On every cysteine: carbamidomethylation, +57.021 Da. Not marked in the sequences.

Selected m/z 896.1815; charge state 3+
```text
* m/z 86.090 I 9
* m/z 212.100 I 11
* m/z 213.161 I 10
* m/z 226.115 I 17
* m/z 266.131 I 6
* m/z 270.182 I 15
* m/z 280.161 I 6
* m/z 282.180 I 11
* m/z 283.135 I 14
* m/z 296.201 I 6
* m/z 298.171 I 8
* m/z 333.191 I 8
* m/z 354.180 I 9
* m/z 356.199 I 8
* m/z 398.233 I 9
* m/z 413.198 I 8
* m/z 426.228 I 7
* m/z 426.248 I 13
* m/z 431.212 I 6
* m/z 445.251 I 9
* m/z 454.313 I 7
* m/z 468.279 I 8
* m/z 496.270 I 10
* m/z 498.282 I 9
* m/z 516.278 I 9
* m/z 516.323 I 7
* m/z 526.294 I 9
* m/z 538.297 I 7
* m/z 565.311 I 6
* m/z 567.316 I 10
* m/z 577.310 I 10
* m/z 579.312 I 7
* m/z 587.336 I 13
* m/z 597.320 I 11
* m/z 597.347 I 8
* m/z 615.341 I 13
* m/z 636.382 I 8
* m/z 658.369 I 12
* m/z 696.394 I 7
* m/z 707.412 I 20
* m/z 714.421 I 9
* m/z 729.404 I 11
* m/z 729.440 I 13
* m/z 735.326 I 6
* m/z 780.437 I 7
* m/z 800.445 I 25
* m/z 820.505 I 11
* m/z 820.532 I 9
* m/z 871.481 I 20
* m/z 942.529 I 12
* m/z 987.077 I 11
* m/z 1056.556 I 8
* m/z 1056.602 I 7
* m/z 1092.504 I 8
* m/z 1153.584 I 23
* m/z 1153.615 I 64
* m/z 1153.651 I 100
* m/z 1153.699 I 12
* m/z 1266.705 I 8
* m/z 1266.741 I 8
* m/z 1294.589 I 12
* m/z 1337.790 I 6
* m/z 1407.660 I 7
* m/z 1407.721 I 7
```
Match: ETSLLAVPGALSPLAIPNAAAAAAAAAAGR
Estimated probability: 0.90
Calculated monoisotopic mass: 2685.4814 Da
Intensity explained: 35%
Backbone bonds with an ion: 13 of 29
Organism: Homo sapiens
Measured neutral mass: 2685.523 Da
Residues whose order the peaks leave open: E1-L4, L5-A6, P8-A15, A26-R30
Peak identities:
int. PNAA	354.180
b4-H2O	413.198
b4	431.212
y5	445.251
b5-H2O	526.294
y14^2	577.310
y7	587.336
b6-H2O	597.320
b6	615.341
y8	658.369
b7-H2O	696.394
b7	714.421
y9	729.404
y10	800.445
y11	871.481
y12	942.529
y23^2	987.077
y13	1056.556
y14	1153.615
y15	1266.705

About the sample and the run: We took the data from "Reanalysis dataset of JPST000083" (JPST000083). In terms of species, the sample is from Homo sapiens. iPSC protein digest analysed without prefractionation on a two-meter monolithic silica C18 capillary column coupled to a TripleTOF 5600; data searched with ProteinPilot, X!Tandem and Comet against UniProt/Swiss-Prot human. The sample: strain: 414C2 induced pluripotent stem cell line; material: cells. Proteins were subjected to digestion with trypsin. The data come from TripleTOF 5600.